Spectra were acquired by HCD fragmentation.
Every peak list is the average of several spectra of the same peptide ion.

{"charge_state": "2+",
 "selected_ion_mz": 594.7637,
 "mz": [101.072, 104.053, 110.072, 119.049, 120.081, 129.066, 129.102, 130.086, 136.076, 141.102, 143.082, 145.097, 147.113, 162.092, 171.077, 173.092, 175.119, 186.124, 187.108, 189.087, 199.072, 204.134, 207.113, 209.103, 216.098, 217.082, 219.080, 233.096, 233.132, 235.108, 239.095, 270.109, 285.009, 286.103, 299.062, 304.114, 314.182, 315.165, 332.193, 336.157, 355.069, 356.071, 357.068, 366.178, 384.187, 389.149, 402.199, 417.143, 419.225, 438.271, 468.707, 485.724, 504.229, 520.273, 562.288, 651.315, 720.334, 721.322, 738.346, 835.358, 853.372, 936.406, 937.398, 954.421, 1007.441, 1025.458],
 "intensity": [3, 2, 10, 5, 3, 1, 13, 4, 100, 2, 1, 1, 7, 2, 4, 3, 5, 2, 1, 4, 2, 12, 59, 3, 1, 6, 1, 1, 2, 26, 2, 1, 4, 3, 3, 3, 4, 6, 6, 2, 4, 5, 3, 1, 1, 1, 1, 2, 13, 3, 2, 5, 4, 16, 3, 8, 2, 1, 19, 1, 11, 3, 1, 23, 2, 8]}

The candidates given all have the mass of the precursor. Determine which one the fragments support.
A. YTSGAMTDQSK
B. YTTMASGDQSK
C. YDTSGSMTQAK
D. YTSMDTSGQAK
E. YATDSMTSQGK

E fits best. Matched fragment ions of the b and y series: 2 for A, 3 for B, 2 for C, 2 for D and 12 for E.

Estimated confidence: very high, 99%
Peak identities: 101.072: imm(Q); 104.053: imm(M); 129.102: y1-H2O; 130.086: y1-NH3; 136.076: imm(Y); 145.097: int(AT-CO); 147.113: y1; 171.077: int(TS-H2O); 173.092: int(AT); 186.124: y2-H2O; 187.108: y2-NH3; 189.087: int(TS); 199.072: int(TD-H2O); 204.134: y2; 207.113: a2; 216.098: int(SQ); 217.082: int(TD); 219.080: int(SM); 233.096: int(MT); 235.108: b2; 286.103: int(TDS-H2O); 304.114: int(TDS); 314.182: y3-H2O; 315.165: y3-NH3; 332.193: y3; 336.157: b3; 402.199: y4-NH3; 419.225: y4; 468.707: y9-H2O 2+; 504.229: y10-H2O 2+; 520.273: y5; 651.315: y6; 720.334: y7-H2O; 721.322: y7-NH3; 738.346: y7; 835.358: y8-H2O; 853.372: y8; 936.406: y9-H2O; 937.398: y9-NH3; 954.421: y9; 1007.441: y10-H2O; 1025.458: y10